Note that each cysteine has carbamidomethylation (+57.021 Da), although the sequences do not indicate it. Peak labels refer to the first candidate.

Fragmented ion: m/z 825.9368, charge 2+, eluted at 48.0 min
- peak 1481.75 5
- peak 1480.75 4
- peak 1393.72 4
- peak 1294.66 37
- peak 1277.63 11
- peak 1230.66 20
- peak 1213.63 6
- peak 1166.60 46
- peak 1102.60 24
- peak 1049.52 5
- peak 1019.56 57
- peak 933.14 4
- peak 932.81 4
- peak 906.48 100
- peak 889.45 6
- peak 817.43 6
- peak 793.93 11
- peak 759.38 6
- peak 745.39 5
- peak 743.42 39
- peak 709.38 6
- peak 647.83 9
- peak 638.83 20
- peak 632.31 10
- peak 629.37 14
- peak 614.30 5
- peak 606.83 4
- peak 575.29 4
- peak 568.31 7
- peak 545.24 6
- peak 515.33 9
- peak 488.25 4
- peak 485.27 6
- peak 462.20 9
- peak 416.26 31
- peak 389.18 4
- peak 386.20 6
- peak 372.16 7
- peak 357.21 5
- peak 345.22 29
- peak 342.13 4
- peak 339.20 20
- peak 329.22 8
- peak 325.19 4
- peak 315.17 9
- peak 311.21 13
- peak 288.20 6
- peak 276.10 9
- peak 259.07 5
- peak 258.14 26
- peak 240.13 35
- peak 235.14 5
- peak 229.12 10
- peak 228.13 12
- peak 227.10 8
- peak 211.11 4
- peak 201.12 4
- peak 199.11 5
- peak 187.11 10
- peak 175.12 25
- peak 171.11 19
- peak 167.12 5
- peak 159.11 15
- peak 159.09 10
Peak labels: 175.12 y1 +R; 288.20 y2 +L; 345.22 y3 +G; 416.26 y4 +A; 515.33 y5 +V; 629.37 y6 +N; 743.42 y7 +N; 906.48 y8 +Y; 1019.56 y9 +I; 1166.60 y10 +M[+15.9949]; 1294.66 y11 +Q; 647.83 y11²⁺; 1393.72 y12 +V; 1480.75 y13 +S; 171.11 b2 +VA; 258.14 b3 +S; 357.21 b4 +V; 485.27 b5 +Q; 632.31 b6 +M[+15.9949]; 745.39 b7 +I; 889.45 y8-NH3; 1102.60 y10-CH4SO; 575.29 y10-NH3²⁺; 1230.66 y11-CH4SO; 1277.63 y11-NH3; 240.13 b3-H2O; 339.20 b4-H2O; 568.31 b6-CH4SO; 614.30 b6-H2O; 329.22 a4; 793.93 p-CH4SO²⁺; 817.43 p-NH3²⁺; 159.11 int(SV-CO); 187.11 int(SV); 228.13 int(VQ); 276.10 int(QM[+15.9949]); 315.17 int(SVQ); 386.20 int(ASVQ); 389.18 int(QM[+15.9949]I); 462.20 int(SVQM[+15.9949]); 488.25 int(VQM[+15.9949]I); 1481.75 y13 13C
Putative peptide: VASVQM[+15.9949]IYNNVAGLR
Probability correct: 99%
Runners-up: none
Modified residues: oxidation on M6
Monoisotopic mass: 1649.8559 Da
Bonds covered: 13 of 14
Observed mass: 1649.859 Da

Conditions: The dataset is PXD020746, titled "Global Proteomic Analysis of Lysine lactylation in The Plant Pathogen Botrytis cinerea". Proteome-wide survey of lysine lactylation in the necrotrophic plant pathogen Botrytis cinerea. Mycelial proteins from a pooled set of cultures were digested, lactylated peptides were enriched with a pan anti-lactyllysine antibody and identified by LC-MS/MS; there is no comparison between conditions. The sample: organism: Botrytis cinerea; strain: B05.10; material: mycelium; genotype: wild type; medium: YEPD; extract: anti-lactyllysine enriched tryptic peptides. Enzyme: trypsin. Acquisition: HCD on Q Exactive HF.